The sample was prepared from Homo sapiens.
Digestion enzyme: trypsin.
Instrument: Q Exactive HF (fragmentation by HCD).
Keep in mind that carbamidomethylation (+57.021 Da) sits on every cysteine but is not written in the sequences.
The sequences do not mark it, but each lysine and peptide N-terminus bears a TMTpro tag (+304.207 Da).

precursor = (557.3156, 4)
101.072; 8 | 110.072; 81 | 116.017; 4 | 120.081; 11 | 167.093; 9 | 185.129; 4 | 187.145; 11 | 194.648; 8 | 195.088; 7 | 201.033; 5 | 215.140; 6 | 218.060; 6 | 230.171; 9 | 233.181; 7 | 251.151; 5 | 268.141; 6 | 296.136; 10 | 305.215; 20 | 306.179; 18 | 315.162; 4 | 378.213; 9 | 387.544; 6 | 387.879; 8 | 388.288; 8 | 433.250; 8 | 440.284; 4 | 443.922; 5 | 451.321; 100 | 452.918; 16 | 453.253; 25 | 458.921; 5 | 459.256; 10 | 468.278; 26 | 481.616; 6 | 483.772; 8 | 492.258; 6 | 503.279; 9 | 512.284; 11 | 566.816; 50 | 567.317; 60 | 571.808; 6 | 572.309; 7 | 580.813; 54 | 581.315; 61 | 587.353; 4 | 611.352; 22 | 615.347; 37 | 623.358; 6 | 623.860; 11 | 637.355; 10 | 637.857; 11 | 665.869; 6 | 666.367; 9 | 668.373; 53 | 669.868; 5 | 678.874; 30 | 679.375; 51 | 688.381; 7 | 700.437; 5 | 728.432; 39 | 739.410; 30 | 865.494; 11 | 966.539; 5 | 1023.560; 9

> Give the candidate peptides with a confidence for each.
YFLHTGHLTIAGCK
Conf.: firm, 99%

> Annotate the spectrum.
110.072 imm. H, 120.081 imm. F, 167.093 int(GH-CO), 185.129 int(IA), 187.145 int(LT-CO), 195.088 int(GH), 215.140 int(LT), 218.060 int(GC), 251.151 int(LH), 296.136 int(HTG), 305.215 intact tag, 306.179 y2^2+, 387.544 b7^3+, 387.879 b7^3+ M+1, 433.250 b4^2+, 440.284 a1, 451.321 y1, 458.921 b9^3+, 468.278 b1, 483.772 b5^2+, 503.279 b6-H2O^2+, 512.284 b6^2+, 571.808 b7-H2O^2+, 572.309 b7-H2O^2+ M+1, 580.813 b7^2+, 581.315 b7^2+ M+1, 587.353 a2, 611.352 y2, 615.347 b2, 637.355 b8^2+, 637.857 b8^2+ M+1, 668.373 y3, 678.874 b9-H2O^2+, 679.375 b9-H2O^2+ M+1, 700.437 a3, 728.432 b3, 739.410 y4, 865.494 b4, 966.539 b5, 1023.560 b6

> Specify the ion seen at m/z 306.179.
m/z 306.179 = y2^2+; the last 2 residues (CK), charge 2+.

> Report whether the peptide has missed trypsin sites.
There are none.